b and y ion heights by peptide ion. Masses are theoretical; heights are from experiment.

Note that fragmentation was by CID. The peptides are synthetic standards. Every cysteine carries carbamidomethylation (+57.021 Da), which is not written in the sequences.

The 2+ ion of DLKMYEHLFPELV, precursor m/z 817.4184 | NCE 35
457.266 <43%> (y4); 459.213 <2%> (b7++); 488.254 <3%> (b4); 589.289 <4%> (b9++); 604.334 <16%> (y5)
637.816 <2%> (b10++); 651.317 <4%> (b5); 702.337 <33%> (b11++); 703.363 <9%> (y11++); 717.418 <3%> (y6)
758.879 <68%> (b12++); 759.905 <19%> (y12++); 780.360 <7%> (b6); 854.477 <6%> (y7); 917.419 <6%> (b7)
983.520 <4%> (y8); 1030.503 <21%> (b8); 1146.583 <6%> (y9); 1177.571 <100%> (b9); 1274.624 <2%> (b10)
1277.623 <9%> (y10); 1403.666 <3%> (b11)

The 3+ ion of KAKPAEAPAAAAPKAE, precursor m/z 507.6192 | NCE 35
200.139 <2%> (b2); 219.098 <2%> (y2); 222.626 <3%> (y4++); 258.145 <3%> (y5++); 328.234 <4%> (b3)
329.182 <3%> (y7++); 347.193 <5%> (y3); 348.706 <8%> (b7++); 397.232 <24%> (b8++); 413.227 <88%> (y9++)
425.287 <6%> (b4); 432.751 <65%> (b9++); 444.245 <77%> (y4); 448.745 <23%> (y10++); 468.269 <80%> (b10++)
496.324 <22%> (b5); 515.282 <24%> (y5); 539.306 <100%> (b12++); 586.320 <70%> (y6); 587.833 <5%> (b13++)
597.312 <5%> (y13++); 625.367 <8%> (b6); 651.880 <10%> (b14++); 657.357 <43%> (y7); 661.359 <5%> (y14++)
687.399 <15%> (b15++); 696.404 <68%> (b7); 728.394 <16%> (y8); 793.457 <2%> (b8); 825.446 <8%> (y9)
864.494 <5%> (b9); 896.484 <1%> (y10); 935.531 <2%> (b10); 1006.568 <1%> (b11)

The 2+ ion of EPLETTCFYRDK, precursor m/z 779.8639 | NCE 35
545.753 <33%> (y8++); 581.304 <33%> (y4); 610.274 <17%> (y9++); 666.816 <50%> (y10++); 706.811 <17%> (b11++)
715.343 <100%> (y11++); 728.373 <33%> (y5); 888.403 <33%> (y6); 989.451 <50%> (y7); 1090.499 <50%> (y8)
1219.541 <17%> (y9); 1412.615 <17%> (b11)

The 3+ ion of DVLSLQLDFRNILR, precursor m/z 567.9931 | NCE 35
215.103 <9%> (b2); 328.187 <3%> (b3); 409.753 <5%> (y6++); 415.219 <2%> (b4); 467.267 <3%> (y7++)
523.809 <3%> (y8++); 528.303 <1%> (b5); 587.838 <8%> (y9++); 644.380 <12%> (y10++); 687.896 <42%> (y11++)
744.438 <100%> (y12++)

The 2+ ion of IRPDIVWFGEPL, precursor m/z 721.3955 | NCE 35
229.155 <31%> (y2); 270.192 <5%> (b2); 415.219 <3%> (y4); 482.272 <2%> (b4); 514.290 <3%> (b8++)
542.801 <3%> (b9++); 562.287 <15%> (y5); 595.356 <12%> (b5); 607.322 <13%> (b10++); 655.848 <9%> (b11++)
664.854 <2%> (y11++); 694.425 <29%> (b6); 748.366 <17%> (y6); 847.435 <6%> (y7); 880.504 <31%> (b7)
1027.572 <23%> (b8); 1084.594 <4%> (b9); 1172.599 <14%> (y10); 1213.636 <100%> (b10)

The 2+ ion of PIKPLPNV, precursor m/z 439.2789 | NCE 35
211.144 <38%> (b2); 232.129 <7%> (y2); 323.718 <5%> (b6++); 329.182 <63%> (y3); 339.239 <21%> (b3)
380.739 <25%> (b7++); 539.319 <30%> (y5); 549.376 <43%> (b5); 646.429 <10%> (b6); 667.414 <100%> (y6)
760.472 <6%> (b7); 780.498 <20%> (y7)

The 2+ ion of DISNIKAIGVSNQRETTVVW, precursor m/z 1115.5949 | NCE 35
430.193 <6%> (b4); 504.282 <1%> (y4); 543.277 <22%> (b5); 606.833 <3%> (b12++); 610.307 <4%> (y10++)
659.841 <3%> (y11++); 670.862 <4%> (b13++); 671.372 <6%> (b6); 688.352 <3%> (y12++); 742.409 <18%> (b7)
780.412 <3%> (y14++); 813.434 <9%> (b15++); 844.460 <12%> (y15++); 855.493 <46%> (b8); 863.958 <10%> (b16++)
890.473 <10%> (y7); 901.002 <10%> (y16++); 912.515 <8%> (b9); 914.482 <14%> (b17++); 958.023 <16%> (y17++)
964.016 <37%> (b18++); 1001.539 <15%> (y18++); 1011.583 <19%> (b10); 1013.550 <100%> (b19++); 1018.532 <8%> (y8)
1058.081 <95%> (y19++); 1098.615 <31%> (b11); 1132.575 <8%> (y9); 1212.658 <4%> (b12); 1219.607 <43%> (y10)
1318.675 <18%> (y11); 1340.717 <9%> (b13); 1375.696 <87%> (y12); 1488.781 <36%> (y13); 1496.818 <6%> (b14)
1559.818 <45%> (y14); 1625.861 <4%> (b15); 1687.913 <14%> (y15); 1915.040 <1%> (y17); 1927.024 <4%> (b18)

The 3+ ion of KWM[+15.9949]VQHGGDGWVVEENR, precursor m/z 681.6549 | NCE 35
289.162 <12%> (y2); 315.182 <2%> (b2); 323.661 <3%> (y5++); 373.196 <1%> (y6++); 413.705 <2%> (b6++)
418.204 <9%> (y3); 442.216 <5%> (b7++); 462.217 <3%> (b3); 466.235 <1%> (y7++); 470.727 <4%> (b8++)
494.746 <2%> (y8++); 528.240 <29%> (b9++); 547.247 <33%> (y4); 552.259 <5%> (y9++); 556.751 <11%> (b10++)
561.285 <8%> (b4); 580.770 <6%> (y10++); 609.281 <9%> (y11++); 646.315 <100%> (y5); 649.790 <82%> (b11++)
689.344 <3%> (b5); 699.325 <47%> (b12++); 741.840 <3%> (y13++); 745.384 <61%> (y6); 748.859 <15%> (b13++)
791.374 <11%> (y14++); 813.380 <13%> (b14++); 826.403 <12%> (b6); 864.892 <16%> (y15++); 877.901 <13%> (b15++)
883.424 <5%> (b7); 931.463 <10%> (y7); 934.923 <3%> (b16++); 940.446 <3%> (b8); 957.931 <67%> (y16++)
988.485 <25%> (y8); 1055.473 <4%> (b9); 1103.512 <4%> (y9); 1112.494 <2%> (b10); 1160.533 <8%> (y10)
1217.555 <9%> (y11); 1298.573 <2%> (b11); 1354.613 <2%> (y12)

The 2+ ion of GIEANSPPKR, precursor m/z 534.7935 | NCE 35
171.113 <15%> (b2); 175.119 <10%> (y1); 292.679 <1%> (y5++); 300.155 <16%> (b3); 303.214 <1%> (y2)
349.701 <3%> (y6++); 371.193 <10%> (b4); 385.219 <36%> (y7++); 400.267 <13%> (y3); 449.741 <89%> (y8++)
485.235 <6%> (b5); 497.319 <100%> (y4); 506.283 <5%> (y9++); 572.267 <13%> (b6); 584.352 <58%> (y5)
669.320 <2%> (b7); 698.394 <66%> (y6); 769.432 <47%> (y7); 894.468 <9%> (b9); 898.474 <31%> (y8)